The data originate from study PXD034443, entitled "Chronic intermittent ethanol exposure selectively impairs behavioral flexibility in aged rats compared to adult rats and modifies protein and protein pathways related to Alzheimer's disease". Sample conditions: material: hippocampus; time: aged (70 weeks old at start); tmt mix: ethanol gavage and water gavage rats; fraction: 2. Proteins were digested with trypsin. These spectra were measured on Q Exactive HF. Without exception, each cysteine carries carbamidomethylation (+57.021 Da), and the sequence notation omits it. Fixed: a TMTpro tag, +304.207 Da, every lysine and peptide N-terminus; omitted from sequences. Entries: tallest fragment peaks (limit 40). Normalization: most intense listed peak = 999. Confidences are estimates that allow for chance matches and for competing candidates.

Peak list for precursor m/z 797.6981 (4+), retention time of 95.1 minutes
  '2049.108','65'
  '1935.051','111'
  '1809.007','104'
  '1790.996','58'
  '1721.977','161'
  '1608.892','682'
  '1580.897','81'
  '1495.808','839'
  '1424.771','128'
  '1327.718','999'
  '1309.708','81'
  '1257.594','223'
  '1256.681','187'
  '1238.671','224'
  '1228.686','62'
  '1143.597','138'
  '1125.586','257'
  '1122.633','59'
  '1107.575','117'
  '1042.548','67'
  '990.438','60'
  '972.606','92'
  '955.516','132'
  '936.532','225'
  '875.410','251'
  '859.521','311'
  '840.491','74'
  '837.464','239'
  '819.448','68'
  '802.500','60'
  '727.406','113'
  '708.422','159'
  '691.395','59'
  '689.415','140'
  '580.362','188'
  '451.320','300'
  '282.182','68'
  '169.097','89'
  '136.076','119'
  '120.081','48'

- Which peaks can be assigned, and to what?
  451.320 = y1; 580.362 = y2; 708.422 = y3; 837.464 = y4; 936.532 = y5; 1122.633 = y7; 727.406 = b4; 840.491 = b5; 955.516 = b6; 1042.548 = b7; 1143.597 = b8; 1256.681 = b9; 1327.718 = b10; 1424.771 = b11; 1495.808 = b12; 1608.892 = b13; 1721.977 = b14; 1809.007 = b15; 691.395 = y3-NH3; 819.448 = y4-H2O; 1125.586 = b8-H2O; 1238.671 = b9-H2O; 1309.708 = b10-H2O; 1790.996 = b15-H2O; 1935.051 = b17-H2O; 2049.108 = b18-NH3; 1228.686 = a9; 1580.897 = a13; 169.097 = internal-AP; 282.182 = internal-IAP

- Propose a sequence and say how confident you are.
  AVDHIN[Deamidated]STIAPALISSGLSVVEQEK - very strong, 99%